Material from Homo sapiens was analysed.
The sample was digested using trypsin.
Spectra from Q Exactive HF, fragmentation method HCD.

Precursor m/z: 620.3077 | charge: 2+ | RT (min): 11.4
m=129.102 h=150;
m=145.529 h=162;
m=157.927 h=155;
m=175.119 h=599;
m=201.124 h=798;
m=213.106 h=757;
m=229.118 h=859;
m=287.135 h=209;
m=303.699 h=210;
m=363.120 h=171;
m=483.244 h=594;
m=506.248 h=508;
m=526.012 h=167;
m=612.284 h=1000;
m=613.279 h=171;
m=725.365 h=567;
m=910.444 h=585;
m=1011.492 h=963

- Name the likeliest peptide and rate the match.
  * VETGQIENGHR | 99%

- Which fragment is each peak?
  y1 = 175.119, y4 = 483.244, y5 = 612.284, y6 = 725.365, y8 = 910.444, y9 = 1011.492, y9^2 = 506.248, b2 = 229.118, a2 = 201.124, TGQ internal = 287.135

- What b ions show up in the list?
  b2.